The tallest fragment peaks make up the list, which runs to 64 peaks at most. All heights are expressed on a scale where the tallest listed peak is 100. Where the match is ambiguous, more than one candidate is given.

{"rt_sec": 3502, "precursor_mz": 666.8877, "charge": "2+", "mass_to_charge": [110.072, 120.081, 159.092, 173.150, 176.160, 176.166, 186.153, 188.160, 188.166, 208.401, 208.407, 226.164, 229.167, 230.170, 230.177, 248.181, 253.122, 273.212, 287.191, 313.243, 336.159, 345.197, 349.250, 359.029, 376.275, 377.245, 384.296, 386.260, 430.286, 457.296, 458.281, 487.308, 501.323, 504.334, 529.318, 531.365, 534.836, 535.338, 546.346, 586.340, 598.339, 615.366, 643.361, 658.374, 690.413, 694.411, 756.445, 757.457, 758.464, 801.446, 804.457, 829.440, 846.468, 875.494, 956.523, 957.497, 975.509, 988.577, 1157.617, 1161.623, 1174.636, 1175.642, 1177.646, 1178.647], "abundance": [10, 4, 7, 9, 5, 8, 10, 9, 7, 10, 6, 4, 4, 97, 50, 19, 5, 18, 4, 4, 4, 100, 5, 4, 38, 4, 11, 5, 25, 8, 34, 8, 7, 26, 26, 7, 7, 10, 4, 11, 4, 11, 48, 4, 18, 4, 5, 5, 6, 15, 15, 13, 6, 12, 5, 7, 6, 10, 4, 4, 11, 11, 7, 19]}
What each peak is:
* 159.092 = immonium W
* 230.170 = whole tag
* 345.197 = b1
* 376.275 = y1
* 430.286 = a2
* 458.281 = b2
* 487.308 = y2-NH3
* 501.323 = a3
* 504.334 = y2
* 529.318 = b3
* 615.366 = a4
* 643.361 = b4
* 658.374 = p-NH3++
* 690.413 = y3
* 801.446 = a5
* 804.457 = y4
* 829.440 = b5
* 875.494 = y5
* 957.497 = b6
* 988.577 = y6
Peptide: [+229.1629]-DIANWQK[+229.1629]
Probability correct: 99%
PTMs: a TMT 6/10/11-plex tag on the N-terminus and a TMT 6/10/11-plex tag on K7; Calculated mass: 1331.7603 Da; Source protein: Pre-mRNA-processing factor 6 (PRPF6, O94906); Species: Homo sapiens; Residues whose order the peaks leave open: none

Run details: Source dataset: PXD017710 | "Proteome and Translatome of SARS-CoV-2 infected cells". The origin of the sample is Homo sapiens. Sample details: run type: fraction series; material: cells; fraction: 5. Digestion: trypsin. Spectra were recorded on Q Exactive HF using HCD fragmentation.